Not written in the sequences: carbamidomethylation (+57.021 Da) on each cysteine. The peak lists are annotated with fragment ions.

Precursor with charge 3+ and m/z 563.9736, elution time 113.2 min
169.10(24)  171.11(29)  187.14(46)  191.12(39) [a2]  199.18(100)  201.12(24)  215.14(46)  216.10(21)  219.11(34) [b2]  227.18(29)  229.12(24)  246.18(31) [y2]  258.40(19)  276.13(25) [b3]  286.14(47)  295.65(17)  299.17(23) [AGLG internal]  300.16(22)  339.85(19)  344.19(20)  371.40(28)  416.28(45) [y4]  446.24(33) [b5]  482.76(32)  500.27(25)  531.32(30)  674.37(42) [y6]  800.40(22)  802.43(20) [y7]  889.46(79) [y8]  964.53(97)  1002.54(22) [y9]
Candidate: FAGLGIEISQEEGLVK
Chance of being right: 0.99
Modified residues: none
Theoretical neutral mass: 1688.8985 Da
Mass error: +0.3 ppm
Bonds covered: 9 of 15
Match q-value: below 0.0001
Protein: C-terminal processing peptidase (ctpA, Q1LRU0)
Protein positions: 99-114
Taxon: Cupriavidus metallidurans
Neutral mass: 1688.899 Da

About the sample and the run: Species: Cupriavidus metallidurans CH34. Sample details: medium: Tris-buffered mineral salt medium with sodium gluconate. Protease for the digest: trypsin. Acquisition: HCD on Orbitrap Exploris 480.